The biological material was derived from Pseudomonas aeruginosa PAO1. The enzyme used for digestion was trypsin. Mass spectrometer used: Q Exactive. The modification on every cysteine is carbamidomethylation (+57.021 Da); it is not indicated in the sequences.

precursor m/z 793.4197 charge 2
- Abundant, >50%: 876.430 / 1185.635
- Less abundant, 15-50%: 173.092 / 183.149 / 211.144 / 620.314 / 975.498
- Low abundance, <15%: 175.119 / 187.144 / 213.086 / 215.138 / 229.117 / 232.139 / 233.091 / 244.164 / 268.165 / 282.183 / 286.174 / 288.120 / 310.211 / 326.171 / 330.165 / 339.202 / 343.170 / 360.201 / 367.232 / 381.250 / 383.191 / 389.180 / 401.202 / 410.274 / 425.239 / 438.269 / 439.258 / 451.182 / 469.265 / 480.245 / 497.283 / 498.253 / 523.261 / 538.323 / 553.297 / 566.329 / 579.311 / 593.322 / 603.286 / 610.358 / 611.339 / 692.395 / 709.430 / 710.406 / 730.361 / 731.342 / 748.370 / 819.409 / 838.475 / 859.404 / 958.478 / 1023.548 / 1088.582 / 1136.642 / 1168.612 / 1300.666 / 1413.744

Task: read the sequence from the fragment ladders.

Precursor (2+) at m/z 793.4197: neutral mass 1584.825 Da.

y series from the C-terminal end, starting value H2O + H+ (19.018):
y1 175.119: +156.101 = R
y2 232.139: +57.020 = G
y3 360.201: +128.062 = Q
y4 523.261: +163.060 = Y
y5 620.314: +97.053 = P
y6 748.370: +128.056 = Q
y7 819.409: +71.039 = A
y8 876.430: +57.021 = G
y9 975.498: +99.068 = V
y10 1088.582: +113.084 = L/I
y11 1185.635: +97.053 = P
y12 1300.666: +115.031 = D
y13 1413.744: +113.078 = L/I
Subtracting the last y ion from MH+: 172.09 = possibly A + T (order not shown)

b fragments, read from the N-terminus, starting with one proton (1.007):
b2 173.092: +172.085 = possibly A + T (order not shown)
b3 286.174: +113.082 = L/I
b4 401.202: +115.028 = D
b5 498.253: +97.051 = P
b6 611.339: +113.086 = L/I
b7 710.406: +99.067 = V

These singly charged ions give only part of the sequence: [172.085 Da]LDPLVGAQPYQGR. L stands for leucine or isoleucine, which have the same mass.

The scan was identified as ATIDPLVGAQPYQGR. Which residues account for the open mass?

- AT: calculated 172.085, observed 172.085
Calculated mass 1584.826 Da; observed 1584.825 Da.

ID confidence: confident
Marked peaks:
b2: 173.092
y1: 175.119
int PL-28: 183.149
int TI-28: 187.144
int PL: 211.144
int DP: 213.086
int TI: 215.138
int ID: 229.117
y2: 232.139
b3-18: 268.165
b3: 286.174
int PLV: 310.211
int IDP: 326.171
int TID: 330.165
y3-17: 343.170
y3: 360.201
int PLVG: 367.232
b4-18: 383.191
int QPY: 389.180
b4: 401.202
int DPLV: 425.239
int PLVGA: 438.269
b5-18: 480.245
b5: 498.253
y4: 523.261
int PLVGAQ: 566.329
y11^2: 593.322
y5-17: 603.286
b6: 611.339
y5: 620.314
b7-18: 692.395
b7: 710.406
y6-17: 731.342
y6: 748.370
y7: 819.409
y8-17: 859.404
y8: 876.430
y9-17: 958.478
y9: 975.498
y10: 1088.582
y11-17: 1168.612
y11: 1185.635
y12: 1300.666
y13: 1413.744